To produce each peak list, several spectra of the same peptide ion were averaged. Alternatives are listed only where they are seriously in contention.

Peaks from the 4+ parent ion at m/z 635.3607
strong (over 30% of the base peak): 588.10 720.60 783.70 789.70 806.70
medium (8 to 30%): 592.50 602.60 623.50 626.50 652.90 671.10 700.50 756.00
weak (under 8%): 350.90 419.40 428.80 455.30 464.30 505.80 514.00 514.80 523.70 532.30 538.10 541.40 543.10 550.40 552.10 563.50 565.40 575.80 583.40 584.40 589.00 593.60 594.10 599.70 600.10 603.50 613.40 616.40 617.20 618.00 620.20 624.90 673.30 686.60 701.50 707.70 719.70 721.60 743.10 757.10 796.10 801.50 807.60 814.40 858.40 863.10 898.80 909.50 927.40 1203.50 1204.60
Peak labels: y12^2 at 671.10, y13^2 at 720.60, y15^2 at 806.70, y16^2 at 863.10, y18^3 at 652.90, y22^3 at 789.70, b6 at 583.40, y22-H2O^3 at 783.70, y14^2 or b15-H2O^2 at 756.00, b6 isotope at 584.40
Plausible peptides: {"ATPLSLC(+57.02)ALTAVDQSVLLLKPEAK": "99%"}
Modified residues: carbamidomethylation on C7
Calculated mass: 2537.4139 Da
Protein match: Alpha-1-macroglobulin (A1m, Q63041)
Protein's organism: Rattus norvegicus
Order not shown by the fragments: A1-T2, P3-L6, C7-A8, T10-A11, D13-K24

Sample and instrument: The sample was taken from Rattus norvegicus. Frag. method: CID. The fragment scans are low resolution (about ±0.5 m/z).